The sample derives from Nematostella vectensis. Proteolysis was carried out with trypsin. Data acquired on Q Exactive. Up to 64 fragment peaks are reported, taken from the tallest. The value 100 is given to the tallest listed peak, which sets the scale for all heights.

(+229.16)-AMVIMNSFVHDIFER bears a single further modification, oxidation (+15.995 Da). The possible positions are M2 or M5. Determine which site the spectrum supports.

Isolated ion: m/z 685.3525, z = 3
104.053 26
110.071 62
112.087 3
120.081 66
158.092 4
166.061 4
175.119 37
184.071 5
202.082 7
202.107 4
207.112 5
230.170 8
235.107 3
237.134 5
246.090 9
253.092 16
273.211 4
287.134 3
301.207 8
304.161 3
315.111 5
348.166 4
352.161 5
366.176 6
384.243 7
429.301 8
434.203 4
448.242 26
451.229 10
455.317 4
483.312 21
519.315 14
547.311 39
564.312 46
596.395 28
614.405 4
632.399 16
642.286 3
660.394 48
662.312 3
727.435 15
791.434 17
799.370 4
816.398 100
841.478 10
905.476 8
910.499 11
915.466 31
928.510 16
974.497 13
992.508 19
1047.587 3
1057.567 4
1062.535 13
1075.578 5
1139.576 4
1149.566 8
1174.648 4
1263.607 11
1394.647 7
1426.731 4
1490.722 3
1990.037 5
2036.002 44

Modification at M2 explains b2 at 448.242, b3 at 547.311 and b4 at 660.394; modification at M5 does not. The location is M2: (+229.16)-AM(+15.99)VIMNSFVHDIFER.

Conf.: firm, 99%
Explained peaks: 175.119 = y1 | 304.161 = y2 | 451.229 = y3 | 564.312 = y4 | 816.398 = y6 | 915.466 = y7 | 1062.535 = y8 | 1149.566 = y9 | 1263.607 = y10 | 1394.647 = y11 | 301.207 = b1 | 448.242 = b2 | 547.311 = b3 | 660.394 = b4 | 791.434 = b5 | 905.476 = b6 | 992.508 = b7 | 1139.576 = b8 | 1490.722 = b11 | 158.092 = y1-NH3 | 287.134 = y2-NH3 | 434.203 = y3-NH3 | 662.312 = y5-NH3 | 799.370 = y6-NH3 | 384.243 = b2-CH4SO | 483.312 = b3-CH4SO | 596.395 = b4-CH4SO | 727.435 = b5-CH4SO | 841.478 = b6-CH4SO | 928.510 = b7-CH4SO | 974.497 = b7-H2O | 1075.578 = b8-CH4SO | 1174.648 = b9-CH4SO | 1426.731 = b11-CH4SO | 273.211 = a1 | 519.315 = a3 | 632.399 = a4 | 184.071 = int. NS-H2O | 202.082 = int. NS | 207.112 = int. SF-CO | 235.107 = int. SF | 237.134 = int. VH | 246.090 = int. MN | 253.092 = int. HD | 352.161 = int. VHD | 366.176 = int. HDI | 104.053 = imm(M) | 110.071 = imm(H) | 112.087 = imm(R-NH3) | 120.081 = imm(F) | 230.170 = intact tag